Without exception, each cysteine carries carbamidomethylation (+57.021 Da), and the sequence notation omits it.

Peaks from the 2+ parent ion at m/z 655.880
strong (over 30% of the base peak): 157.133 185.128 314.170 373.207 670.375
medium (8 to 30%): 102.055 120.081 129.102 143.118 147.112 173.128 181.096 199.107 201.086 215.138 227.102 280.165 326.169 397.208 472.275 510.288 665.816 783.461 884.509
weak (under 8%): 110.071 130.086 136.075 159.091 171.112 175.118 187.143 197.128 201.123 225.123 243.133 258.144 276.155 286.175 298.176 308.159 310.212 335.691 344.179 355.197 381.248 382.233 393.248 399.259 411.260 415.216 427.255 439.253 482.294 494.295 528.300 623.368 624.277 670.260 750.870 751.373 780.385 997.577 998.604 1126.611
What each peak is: 373.207 y3 | 185.128 b2 | 670.375 y6 | 157.133 a2 | 314.170 b3 | 884.509 y8 | 215.138 int(LT) | 147.112 y1 | 201.086 int(AE) | 280.165 int(PTV-H2O) | 783.461 y7 | 227.102 int(PE) | 129.102 y1-H2O | 510.288 b5-H2O | 173.128 int(TV-CO) | 326.169 int(VPE) | 181.096 int(PT-H2O) | 472.275 y4 | 199.107 int(PT) | 102.055 immonium E | 197.128 int(VP) | 243.133 int(EL) | 355.197 y3-H2O | 130.086 y1-NH3 | 298.176 int(PTV) | 528.300 b5 | 286.175 a3 | 201.123 int(TV) | 276.155 y2 | 344.179 int(ELT) | 258.144 y2-H2O | 308.159 int(VPE-H2O) | 171.112 int(PT-CO) | 335.691 y6²⁺ | 187.143 int(LT-CO) | 399.259 a4 | 415.216 int(AELT) | 225.123 int(EL-H2O) | 623.368 b6-H2O | 427.255 b4 | 411.260 int(LPTV)
Best match: LAELTLPTVPEK
Match confidence: 99%
PTMs: none
Monoisotopic mass: 1309.7493 Da
Explained intensity: 82%
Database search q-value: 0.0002
Protein: Apolipoprotein B-100 (apoba, A0A1S3SQ44)
Location: 1226-1237
Observed mass: 1309.745 Da
Residues the ladder does not order: L1-A2, P7-T8

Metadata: Derived from Salmo salar. Experimental condition: material: blood serum. Digestion enzyme: trypsin. Instrument and fragmentation method: Q Exactive, HCD.